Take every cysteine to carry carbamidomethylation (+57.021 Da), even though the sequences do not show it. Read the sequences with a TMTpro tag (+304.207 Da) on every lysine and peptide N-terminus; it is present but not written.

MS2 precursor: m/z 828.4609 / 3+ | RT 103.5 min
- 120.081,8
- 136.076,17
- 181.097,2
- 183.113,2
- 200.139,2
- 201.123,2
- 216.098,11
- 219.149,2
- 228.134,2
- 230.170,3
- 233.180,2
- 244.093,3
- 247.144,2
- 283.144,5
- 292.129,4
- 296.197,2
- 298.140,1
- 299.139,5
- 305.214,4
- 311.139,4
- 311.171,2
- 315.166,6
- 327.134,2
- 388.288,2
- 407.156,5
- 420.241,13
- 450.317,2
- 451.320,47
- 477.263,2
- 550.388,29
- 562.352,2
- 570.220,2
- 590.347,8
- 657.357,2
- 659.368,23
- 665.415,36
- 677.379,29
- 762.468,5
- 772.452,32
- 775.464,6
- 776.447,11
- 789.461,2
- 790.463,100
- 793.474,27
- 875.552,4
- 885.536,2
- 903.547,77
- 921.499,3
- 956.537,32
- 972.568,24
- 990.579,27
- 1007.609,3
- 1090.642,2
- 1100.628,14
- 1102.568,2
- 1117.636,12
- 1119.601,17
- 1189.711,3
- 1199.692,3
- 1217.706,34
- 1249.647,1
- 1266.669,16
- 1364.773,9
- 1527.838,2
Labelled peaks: 120.081 -> immonium F, 136.076 -> immonium Y, 183.113 -> int(LS-H2O), 200.139 -> int(QV-CO), 201.123 -> int(LS), 216.098 -> int(SQ), 219.149 -> int(VF-CO), 228.134 -> int(QV), 244.093 -> int(QD), 247.144 -> int(VF), 283.144 -> int(FY-CO), 292.129 -> int(YQ), 299.139 -> int(YY-CO), 305.214 -> tag ion, 311.139 -> int(FY), 315.166 -> int(SQV), 327.134 -> int(YY), 407.156 -> int(YQD), 420.241 -> b(1), 451.320 -> y(1), 477.263 -> b(2), 550.388 -> y(2), 562.352 -> a(3), 570.220 -> int(YYQD), 590.347 -> b(3), 659.368 -> b(4)-H2O, 665.415 -> y(3), 677.379 -> b(4), 762.468 -> a(5), 772.452 -> b(5)-H2O, 775.464 -> y(4)-H2O, 776.447 -> y(4)-NH3, 790.463 -> b(5), 793.474 -> y(4), 875.552 -> a(6), 885.536 -> b(6)-H2O, 903.547 -> b(6), 956.537 -> y(5), 972.568 -> b(7)-H2O, 990.579 -> b(7), 1100.628 -> b(8)-H2O, 1102.568 -> y(6)-NH3, 1119.601 -> y(6), 1189.711 -> a(9), 1199.692 -> b(9)-H2O, 1217.706 -> b(9), 1249.647 -> y(7)-NH3, 1266.669 -> y(7), 1364.773 -> b(10), 1527.838 -> b(11)
Peptide matches:
  N[+0.9840]GLSLISQVFYYQDVK: 99%
Mods: deamidation on N1
Molecular formula: C103[13C]14H181N21[15N]4O33
Precursor error: +0.2 ppm
Precursor neutral mass: 2482.361 Da
Stretches of unproven order: Q8-V9

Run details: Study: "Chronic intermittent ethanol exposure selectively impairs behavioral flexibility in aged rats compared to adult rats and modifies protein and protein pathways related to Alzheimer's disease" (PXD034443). The sample originates from Rattus norvegicus. The peptides result from digestion with trypsin. Instrument = Q Exactive HF.